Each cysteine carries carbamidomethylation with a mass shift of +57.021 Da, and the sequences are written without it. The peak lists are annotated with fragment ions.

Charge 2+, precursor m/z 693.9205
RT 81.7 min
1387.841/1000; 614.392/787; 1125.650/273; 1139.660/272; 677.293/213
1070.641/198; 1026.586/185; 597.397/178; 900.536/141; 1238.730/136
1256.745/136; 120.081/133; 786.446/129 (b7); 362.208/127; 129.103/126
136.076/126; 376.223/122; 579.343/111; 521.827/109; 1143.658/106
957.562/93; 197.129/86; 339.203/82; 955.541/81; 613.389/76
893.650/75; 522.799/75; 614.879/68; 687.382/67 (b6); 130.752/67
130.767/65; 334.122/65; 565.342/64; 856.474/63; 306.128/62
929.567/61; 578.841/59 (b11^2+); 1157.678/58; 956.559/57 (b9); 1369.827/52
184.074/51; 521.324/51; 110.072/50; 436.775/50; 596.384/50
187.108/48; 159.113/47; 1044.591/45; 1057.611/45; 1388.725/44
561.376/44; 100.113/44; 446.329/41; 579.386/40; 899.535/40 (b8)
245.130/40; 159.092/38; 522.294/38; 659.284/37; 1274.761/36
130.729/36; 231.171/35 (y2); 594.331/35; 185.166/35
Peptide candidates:
  (ac)-SRSSKVVLGLSVL: 90%
Modified residues: acetylation on the N-terminus
Elemental formula: C61H111N17O19
Monoisotopic mass: 1385.8242 Da
Intensity explained: 6%
Backbone bonds with an ion: 5 of 12
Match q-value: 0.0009
Species: Homo sapiens
Observed mass: 1385.826 Da

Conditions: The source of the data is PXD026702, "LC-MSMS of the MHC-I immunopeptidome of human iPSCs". Sample species: Homo sapiens. A protease was not used on the sample before the peptides were measured. The mass spectrometer used for acquisition was Q Exactive HF.